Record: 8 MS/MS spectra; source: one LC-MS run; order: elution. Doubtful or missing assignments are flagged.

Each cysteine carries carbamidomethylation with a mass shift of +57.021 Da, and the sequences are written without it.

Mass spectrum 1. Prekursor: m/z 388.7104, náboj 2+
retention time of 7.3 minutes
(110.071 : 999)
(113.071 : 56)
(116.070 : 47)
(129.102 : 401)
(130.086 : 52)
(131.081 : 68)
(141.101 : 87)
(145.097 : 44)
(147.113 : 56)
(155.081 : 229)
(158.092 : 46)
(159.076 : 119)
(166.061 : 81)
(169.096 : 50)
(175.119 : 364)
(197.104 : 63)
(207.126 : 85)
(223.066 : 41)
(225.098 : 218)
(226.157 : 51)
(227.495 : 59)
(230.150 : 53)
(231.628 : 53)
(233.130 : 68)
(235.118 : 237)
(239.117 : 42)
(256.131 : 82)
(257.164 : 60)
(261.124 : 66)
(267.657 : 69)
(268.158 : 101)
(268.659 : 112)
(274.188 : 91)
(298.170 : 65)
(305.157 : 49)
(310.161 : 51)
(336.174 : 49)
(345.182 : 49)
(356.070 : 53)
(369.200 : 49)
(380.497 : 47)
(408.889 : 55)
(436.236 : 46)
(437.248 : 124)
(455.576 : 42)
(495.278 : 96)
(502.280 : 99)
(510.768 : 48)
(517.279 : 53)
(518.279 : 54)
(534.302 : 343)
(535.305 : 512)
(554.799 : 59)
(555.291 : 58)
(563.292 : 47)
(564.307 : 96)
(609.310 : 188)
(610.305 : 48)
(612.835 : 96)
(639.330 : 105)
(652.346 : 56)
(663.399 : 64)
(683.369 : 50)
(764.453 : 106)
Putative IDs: no confident match

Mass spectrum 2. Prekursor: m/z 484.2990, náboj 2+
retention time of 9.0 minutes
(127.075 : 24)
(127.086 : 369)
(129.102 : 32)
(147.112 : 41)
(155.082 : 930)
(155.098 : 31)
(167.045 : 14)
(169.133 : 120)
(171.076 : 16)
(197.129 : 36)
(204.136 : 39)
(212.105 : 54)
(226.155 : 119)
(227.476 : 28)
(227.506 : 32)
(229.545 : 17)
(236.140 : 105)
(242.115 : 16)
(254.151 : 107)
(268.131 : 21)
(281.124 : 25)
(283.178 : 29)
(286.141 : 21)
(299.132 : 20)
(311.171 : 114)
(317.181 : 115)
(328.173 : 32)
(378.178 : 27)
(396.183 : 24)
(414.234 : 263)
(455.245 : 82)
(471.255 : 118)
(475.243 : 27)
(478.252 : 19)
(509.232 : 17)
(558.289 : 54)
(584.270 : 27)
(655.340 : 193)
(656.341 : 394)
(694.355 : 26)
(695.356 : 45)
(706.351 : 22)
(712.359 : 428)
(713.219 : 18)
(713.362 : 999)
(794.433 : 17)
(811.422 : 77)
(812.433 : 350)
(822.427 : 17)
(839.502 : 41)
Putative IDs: no peptide assigned

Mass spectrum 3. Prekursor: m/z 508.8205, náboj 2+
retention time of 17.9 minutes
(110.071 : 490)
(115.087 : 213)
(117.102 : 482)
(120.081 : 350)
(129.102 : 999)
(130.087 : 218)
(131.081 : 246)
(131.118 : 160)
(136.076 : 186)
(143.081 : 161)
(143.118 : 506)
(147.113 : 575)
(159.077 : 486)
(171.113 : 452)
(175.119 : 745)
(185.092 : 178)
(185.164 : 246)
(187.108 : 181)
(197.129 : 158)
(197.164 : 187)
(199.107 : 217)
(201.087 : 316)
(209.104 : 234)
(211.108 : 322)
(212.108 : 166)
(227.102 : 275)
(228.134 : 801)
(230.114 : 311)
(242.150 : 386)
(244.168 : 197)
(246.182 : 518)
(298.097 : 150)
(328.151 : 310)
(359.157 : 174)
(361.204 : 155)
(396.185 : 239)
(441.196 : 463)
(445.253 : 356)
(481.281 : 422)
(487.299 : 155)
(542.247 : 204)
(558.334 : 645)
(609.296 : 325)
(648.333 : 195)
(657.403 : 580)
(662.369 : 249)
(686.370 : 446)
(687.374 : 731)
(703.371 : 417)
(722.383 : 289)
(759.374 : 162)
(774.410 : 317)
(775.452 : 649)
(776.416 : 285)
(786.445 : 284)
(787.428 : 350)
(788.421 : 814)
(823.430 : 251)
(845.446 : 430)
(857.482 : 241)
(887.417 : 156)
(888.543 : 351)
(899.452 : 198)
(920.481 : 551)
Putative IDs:
1. KLLTEATLK - 0.85
Fragment matches: y1-H2O 129.102, y7 775.452, y1 147.113, y8 888.543, y6 662.369, y1-NH3 130.087
Probable co-eluting peptide: VCHAHPTLSEAFR, charge 3, m/z 508.92; its peaks: y1 175.119, y5 609.296, y6 722.383, y7 823.430, y8 920.481

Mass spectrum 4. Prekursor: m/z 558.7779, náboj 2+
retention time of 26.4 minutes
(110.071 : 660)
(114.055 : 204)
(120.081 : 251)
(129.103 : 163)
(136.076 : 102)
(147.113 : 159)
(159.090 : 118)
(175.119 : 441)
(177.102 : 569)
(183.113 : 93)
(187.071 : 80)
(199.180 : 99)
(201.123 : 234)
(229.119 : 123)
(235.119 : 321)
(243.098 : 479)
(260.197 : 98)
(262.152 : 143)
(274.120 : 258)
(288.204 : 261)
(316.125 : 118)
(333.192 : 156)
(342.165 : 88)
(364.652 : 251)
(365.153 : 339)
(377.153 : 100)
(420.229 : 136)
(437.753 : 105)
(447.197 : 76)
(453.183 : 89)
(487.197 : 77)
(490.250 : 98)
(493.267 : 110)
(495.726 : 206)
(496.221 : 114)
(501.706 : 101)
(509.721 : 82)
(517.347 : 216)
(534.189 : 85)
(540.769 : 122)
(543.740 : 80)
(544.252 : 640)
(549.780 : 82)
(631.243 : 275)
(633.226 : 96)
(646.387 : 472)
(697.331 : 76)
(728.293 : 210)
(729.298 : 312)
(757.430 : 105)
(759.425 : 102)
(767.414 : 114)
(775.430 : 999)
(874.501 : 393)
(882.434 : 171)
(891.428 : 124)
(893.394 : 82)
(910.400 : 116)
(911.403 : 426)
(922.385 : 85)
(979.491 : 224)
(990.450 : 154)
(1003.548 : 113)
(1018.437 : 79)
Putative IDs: not identified

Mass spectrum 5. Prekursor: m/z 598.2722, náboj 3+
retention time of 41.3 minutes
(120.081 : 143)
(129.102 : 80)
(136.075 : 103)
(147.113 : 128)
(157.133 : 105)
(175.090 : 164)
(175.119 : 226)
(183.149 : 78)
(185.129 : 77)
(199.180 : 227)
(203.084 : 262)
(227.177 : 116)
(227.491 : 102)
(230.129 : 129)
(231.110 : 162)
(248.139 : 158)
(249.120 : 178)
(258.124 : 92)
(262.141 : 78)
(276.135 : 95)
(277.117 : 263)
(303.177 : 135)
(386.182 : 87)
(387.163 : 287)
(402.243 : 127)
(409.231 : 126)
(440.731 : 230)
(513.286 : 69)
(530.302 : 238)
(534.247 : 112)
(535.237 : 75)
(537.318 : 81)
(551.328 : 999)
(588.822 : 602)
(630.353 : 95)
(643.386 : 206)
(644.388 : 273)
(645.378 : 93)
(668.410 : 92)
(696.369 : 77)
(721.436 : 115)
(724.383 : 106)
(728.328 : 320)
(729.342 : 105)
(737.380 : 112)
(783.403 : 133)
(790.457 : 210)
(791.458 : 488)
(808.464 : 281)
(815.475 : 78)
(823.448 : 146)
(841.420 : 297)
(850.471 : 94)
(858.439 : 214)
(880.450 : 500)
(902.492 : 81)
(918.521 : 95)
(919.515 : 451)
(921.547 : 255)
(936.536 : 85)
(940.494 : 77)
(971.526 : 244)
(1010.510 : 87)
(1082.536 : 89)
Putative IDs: none found

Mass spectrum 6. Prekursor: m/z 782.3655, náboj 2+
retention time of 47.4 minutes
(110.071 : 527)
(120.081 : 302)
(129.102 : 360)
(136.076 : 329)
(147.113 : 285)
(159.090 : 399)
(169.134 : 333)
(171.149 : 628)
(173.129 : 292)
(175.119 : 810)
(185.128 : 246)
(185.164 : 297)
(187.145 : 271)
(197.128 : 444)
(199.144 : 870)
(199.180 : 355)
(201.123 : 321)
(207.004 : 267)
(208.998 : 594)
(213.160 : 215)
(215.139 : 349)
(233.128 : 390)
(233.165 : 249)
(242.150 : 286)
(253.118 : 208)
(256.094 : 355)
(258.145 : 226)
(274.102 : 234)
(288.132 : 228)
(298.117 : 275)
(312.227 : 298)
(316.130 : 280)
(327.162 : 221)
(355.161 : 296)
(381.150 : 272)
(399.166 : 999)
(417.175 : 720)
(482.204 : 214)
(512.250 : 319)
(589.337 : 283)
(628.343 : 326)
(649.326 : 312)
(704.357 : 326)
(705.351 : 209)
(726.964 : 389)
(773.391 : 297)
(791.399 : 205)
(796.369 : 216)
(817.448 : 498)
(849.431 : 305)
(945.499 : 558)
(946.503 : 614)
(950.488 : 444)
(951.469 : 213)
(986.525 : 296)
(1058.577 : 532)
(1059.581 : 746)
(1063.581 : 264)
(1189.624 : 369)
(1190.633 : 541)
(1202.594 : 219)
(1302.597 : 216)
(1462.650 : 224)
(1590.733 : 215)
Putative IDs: not identified

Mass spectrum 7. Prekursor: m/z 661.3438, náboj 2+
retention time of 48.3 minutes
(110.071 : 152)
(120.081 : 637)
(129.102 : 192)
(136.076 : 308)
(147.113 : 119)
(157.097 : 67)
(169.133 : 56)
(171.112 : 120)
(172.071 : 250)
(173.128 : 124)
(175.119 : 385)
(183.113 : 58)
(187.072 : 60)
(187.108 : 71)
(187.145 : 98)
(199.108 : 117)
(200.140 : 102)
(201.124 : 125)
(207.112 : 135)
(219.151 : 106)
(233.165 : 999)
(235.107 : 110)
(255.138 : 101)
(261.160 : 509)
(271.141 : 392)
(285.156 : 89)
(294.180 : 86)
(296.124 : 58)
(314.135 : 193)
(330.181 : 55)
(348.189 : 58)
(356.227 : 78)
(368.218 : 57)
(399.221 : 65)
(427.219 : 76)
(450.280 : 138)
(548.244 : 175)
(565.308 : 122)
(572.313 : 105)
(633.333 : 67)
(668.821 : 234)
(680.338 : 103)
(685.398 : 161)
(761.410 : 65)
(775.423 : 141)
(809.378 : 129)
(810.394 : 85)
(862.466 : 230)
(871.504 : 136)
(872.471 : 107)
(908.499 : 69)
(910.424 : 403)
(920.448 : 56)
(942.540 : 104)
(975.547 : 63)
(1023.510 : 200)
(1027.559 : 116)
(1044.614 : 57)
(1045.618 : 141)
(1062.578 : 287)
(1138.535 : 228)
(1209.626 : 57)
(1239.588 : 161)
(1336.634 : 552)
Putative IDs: no peptide assigned
Some peaks fit a peptide that may have been co-isolated: LFVGNLPTDITEDDFKR, charge 3, m/z 660.68; its peaks: y1 175.119, b2 261.160, y3 450.280, y4 565.308, y5 680.338, y6 809.378, y7 910.424, y8 1023.510, y9 1138.535, y10 1239.588, y11 1336.634

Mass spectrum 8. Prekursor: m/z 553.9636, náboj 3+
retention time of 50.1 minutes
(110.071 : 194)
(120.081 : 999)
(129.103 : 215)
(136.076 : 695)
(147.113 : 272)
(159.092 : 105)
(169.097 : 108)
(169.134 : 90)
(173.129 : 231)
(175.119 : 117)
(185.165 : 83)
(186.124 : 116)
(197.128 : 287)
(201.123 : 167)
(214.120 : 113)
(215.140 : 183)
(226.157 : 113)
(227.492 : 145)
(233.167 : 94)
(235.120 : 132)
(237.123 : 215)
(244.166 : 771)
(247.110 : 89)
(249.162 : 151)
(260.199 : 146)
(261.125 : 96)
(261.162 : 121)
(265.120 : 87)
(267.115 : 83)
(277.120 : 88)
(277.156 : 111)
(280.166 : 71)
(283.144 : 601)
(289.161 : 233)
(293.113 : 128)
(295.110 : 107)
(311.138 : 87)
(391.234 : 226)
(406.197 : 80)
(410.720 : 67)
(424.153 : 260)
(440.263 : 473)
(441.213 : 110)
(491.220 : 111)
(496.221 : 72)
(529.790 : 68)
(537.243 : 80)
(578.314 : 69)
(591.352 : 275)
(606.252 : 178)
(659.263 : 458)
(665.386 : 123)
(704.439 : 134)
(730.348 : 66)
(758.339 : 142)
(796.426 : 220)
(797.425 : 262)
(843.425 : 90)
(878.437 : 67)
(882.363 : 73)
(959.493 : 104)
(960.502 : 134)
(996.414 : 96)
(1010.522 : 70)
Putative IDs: no peptide assigned

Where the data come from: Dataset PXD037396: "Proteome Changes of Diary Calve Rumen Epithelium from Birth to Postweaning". Derived from Bos taurus. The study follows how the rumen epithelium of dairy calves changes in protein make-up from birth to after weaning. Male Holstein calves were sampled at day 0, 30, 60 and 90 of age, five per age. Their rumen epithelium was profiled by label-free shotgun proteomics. enzyme=trypsin. Acquisition: HCD on Q Exactive HF.